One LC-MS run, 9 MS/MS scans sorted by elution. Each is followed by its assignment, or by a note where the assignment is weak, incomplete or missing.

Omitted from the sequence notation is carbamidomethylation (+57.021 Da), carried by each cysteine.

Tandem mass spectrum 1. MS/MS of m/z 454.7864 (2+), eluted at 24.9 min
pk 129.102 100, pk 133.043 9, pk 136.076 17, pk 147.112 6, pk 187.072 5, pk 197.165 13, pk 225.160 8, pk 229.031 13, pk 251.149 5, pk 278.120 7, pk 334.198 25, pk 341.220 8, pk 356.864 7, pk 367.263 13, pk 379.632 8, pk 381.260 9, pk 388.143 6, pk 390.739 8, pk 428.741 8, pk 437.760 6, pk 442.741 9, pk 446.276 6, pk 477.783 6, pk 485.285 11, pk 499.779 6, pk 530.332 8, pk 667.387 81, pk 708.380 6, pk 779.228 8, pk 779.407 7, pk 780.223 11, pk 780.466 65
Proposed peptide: no peptide assigned

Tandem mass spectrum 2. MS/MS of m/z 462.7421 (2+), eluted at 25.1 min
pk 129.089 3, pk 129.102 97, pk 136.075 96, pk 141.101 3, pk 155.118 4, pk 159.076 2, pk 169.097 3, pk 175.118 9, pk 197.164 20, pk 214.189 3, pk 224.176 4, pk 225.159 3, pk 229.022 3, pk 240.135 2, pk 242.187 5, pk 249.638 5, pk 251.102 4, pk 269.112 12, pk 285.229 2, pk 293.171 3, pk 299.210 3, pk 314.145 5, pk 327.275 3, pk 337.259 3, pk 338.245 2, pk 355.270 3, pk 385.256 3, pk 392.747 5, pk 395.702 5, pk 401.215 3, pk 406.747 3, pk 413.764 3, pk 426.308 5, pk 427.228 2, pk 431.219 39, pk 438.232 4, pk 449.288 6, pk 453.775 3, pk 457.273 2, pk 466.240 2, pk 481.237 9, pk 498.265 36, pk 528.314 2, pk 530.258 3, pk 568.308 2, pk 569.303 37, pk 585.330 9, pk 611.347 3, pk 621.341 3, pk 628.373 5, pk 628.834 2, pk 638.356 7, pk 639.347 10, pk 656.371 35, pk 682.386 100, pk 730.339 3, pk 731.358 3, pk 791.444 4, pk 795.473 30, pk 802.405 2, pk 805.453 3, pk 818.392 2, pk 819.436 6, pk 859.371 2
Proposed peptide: KTLNAGAYS
Estimated confidence: 0.90
Not ruled out: n/a
Peak identities:
m/z 136.08: immonium Y
m/z 656.37: b7
m/z 269.11: y2
m/z 639.35: b7-NH3
m/z 585.33: b6
m/z 638.36: b7-H2O
m/z 819.44: b8
m/z 628.37: a7
m/z 314.15: internal NAGA
m/z 251.10: y2-H2O
m/z 791.44: a8
m/z 293.17: b6++
m/z 401.22: b8-H2O++
m/z 528.31: b5
m/z 568.31: b6-NH3
m/z 802.41: b8-NH3
m/z 457.27: b4
Likely co-fragmented peptide: KIIAPPER, charge 2, m/z 462.29; its peaks: y1 175.12, b2 242.19, b3 355.27, b4 426.31, y4 498.27, y5 569.30, y6 682.39, y7 795.47

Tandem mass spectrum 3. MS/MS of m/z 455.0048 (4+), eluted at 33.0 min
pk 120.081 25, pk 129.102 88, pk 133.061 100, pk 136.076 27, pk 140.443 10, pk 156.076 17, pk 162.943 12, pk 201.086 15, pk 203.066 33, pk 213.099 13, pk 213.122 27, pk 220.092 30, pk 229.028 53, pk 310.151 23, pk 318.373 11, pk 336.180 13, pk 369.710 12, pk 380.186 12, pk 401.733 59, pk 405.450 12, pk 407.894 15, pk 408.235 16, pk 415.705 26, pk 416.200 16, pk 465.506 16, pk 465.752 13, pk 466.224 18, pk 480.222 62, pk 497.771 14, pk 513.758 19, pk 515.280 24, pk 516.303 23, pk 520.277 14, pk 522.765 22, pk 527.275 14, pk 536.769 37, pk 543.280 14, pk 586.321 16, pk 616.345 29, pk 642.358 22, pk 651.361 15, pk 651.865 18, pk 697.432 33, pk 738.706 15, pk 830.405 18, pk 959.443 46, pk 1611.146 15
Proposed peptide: unknown

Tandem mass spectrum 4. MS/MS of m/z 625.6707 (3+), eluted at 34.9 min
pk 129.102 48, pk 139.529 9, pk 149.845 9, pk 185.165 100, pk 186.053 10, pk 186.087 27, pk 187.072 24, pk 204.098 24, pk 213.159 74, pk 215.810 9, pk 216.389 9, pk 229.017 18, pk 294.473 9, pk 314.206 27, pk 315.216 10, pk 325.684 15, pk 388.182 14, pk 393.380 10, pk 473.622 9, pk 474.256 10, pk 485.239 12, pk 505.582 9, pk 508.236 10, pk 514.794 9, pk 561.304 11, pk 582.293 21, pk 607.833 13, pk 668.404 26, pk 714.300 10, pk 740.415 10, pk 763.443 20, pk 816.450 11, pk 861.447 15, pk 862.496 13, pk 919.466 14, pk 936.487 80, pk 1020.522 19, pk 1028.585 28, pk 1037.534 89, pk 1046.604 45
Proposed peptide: not identified

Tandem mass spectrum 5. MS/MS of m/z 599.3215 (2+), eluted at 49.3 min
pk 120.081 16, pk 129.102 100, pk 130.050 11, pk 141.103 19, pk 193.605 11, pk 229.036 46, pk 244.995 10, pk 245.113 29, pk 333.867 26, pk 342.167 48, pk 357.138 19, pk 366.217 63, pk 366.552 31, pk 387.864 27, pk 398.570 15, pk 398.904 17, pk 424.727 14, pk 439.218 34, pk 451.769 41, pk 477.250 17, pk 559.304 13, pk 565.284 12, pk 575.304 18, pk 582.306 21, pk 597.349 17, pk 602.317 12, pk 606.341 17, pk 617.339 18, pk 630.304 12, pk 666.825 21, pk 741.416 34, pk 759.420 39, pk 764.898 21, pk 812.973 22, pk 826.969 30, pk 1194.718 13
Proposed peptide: KSETILSPPPE
Estimated confidence: 0.90
Not ruled out: n/a
Peak identities:
m/z 342.17: y3
m/z 759.42: b7
m/z 439.22: y4
m/z 741.42: b7-H2O
m/z 245.11: y2
m/z 559.30: b5
m/z 130.05: y1-H2O

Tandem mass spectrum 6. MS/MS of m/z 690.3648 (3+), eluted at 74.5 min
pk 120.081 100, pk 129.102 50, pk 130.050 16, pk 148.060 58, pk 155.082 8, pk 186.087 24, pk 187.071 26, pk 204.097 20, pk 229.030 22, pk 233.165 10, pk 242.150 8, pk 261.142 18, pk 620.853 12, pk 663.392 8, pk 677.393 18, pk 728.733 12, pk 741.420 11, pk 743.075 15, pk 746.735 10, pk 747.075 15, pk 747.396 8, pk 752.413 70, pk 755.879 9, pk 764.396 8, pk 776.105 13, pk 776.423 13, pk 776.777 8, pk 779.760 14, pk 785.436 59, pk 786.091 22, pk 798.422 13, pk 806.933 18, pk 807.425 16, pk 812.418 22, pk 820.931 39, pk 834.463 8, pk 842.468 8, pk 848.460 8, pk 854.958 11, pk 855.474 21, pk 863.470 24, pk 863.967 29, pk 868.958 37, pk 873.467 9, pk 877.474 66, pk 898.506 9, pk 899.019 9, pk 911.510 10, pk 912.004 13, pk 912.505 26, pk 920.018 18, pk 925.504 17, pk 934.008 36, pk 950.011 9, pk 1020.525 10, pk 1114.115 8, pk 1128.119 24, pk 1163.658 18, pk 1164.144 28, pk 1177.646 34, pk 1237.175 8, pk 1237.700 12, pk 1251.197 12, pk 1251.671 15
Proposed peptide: KQAEERLERDHIFRLE
Estimated confidence: 0.80
Not ruled out: n/a
Peak identities:
m/z 120.08: b2-H2O++
m/z 148.06: y1
m/z 855.47: b7
m/z 261.14: y2
m/z 806.93: y12++
m/z 677.39: y5
m/z 130.05: y1-H2O
m/z 798.42: y12-NH3++

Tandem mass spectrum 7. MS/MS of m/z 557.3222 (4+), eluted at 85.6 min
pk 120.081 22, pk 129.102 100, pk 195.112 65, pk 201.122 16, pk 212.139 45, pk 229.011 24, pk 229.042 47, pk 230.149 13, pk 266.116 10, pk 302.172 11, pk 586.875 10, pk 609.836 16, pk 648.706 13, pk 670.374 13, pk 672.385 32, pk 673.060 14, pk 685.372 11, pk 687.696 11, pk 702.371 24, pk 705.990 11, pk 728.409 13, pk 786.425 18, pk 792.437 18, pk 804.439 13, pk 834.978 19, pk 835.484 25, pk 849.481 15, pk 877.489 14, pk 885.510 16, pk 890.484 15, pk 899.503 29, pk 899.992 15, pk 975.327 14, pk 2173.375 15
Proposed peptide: unidentified

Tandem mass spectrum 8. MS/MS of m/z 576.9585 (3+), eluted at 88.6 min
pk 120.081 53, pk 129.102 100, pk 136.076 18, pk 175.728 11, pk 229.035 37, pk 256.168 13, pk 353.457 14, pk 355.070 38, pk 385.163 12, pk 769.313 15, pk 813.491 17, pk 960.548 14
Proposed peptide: KLFPDVLFPADSEHN
Estimated confidence: 0.60
Not ruled out: n/a
Peak identities:
m/z 120.08: immonium F
m/z 813.49: b7
m/z 769.31: y7
m/z 960.55: b8
m/z 385.16: y7++

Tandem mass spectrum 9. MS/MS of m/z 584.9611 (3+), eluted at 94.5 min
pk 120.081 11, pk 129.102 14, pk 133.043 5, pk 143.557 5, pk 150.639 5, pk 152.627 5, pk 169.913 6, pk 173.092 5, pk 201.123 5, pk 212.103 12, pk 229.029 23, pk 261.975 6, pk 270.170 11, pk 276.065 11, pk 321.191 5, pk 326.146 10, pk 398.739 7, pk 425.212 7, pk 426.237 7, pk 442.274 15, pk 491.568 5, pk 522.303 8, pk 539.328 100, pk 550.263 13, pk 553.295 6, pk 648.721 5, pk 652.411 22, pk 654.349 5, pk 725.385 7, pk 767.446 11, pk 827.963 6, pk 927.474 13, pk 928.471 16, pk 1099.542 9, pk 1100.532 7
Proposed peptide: not identified

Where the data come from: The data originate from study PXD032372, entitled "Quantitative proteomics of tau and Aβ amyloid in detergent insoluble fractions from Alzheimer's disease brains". Taxon: Homo sapiens. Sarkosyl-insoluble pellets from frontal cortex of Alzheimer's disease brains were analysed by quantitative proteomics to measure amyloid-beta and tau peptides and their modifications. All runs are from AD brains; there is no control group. Sample details: material: frontal cortex; clinical group: Alzheimer's disease. The peptides result from digestion with Lys-N. Instrument used: Orbitrap Eclipse. Fragmentation used: HCD.